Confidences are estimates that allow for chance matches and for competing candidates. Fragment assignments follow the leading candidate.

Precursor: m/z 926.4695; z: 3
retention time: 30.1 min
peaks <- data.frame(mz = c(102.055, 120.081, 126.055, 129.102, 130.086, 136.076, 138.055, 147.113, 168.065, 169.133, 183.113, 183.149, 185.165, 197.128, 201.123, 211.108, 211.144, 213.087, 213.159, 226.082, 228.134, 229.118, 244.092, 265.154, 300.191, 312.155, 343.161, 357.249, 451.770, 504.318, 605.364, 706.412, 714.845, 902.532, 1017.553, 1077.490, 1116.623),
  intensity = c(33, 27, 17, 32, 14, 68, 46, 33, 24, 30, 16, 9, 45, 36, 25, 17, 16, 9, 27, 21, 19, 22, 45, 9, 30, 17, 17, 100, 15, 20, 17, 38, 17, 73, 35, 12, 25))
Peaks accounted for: 147.113 y1 | 357.249 y3 | 504.318 y4 | 605.364 y5 | 706.412 y6 | 902.532 y8 | 451.770 y8(2+) | 1017.553 y9 | 1116.623 y10 | 213.159 b2 | 1077.490 b10 | 129.102 y1-H2O | 130.086 y1-NH3 | 185.165 a2 | 169.133 int(PV-CO) | 183.113 int(VT-H2O) | 183.149 int(PL-CO) | 197.128 int(PV) | 201.123 int(VT) | 211.108 int(EV-H2O) | 211.144 int(PL) | 213.087 int(DP) | 226.082 int(NE-H2O) | 228.134 int(IN) | 229.118 int(EV) | 244.092 int(NE) | 312.155 int(VDP) | 343.161 int(NEV) | 102.055 imm. E | 120.081 imm. F | 136.076 imm. Y
Interpretation: IVYNNADGTEINEVEVDPVTTFPLK
Certainty: fairly high, 90%
Molecular formula: C124H193N29O43; Calculated monoisotopic mass: 2776.3807 Da; Mass error: +2.1 ppm; Intensity explained: 86%; Bonds covered: 10 of 24; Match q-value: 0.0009; Protein match: Collagen alpha-1(XIV) chain (COL14A1, A0A9L0RD15); Organism: Equus caballus; Measured neutral mass: 2776.387 Da; Order not shown by the fragments: I1-V2, Y3-E10, I11-E15, P18-V19, P23-L24

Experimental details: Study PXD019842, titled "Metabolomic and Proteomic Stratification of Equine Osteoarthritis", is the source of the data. Sample source (organism): Equus caballus. Sample details: material: synovial fluid; extract: ProteoMiner depleted. Digestion of the proteins employed trypsin. Tandem mass spectra were obtained on Q Exactive.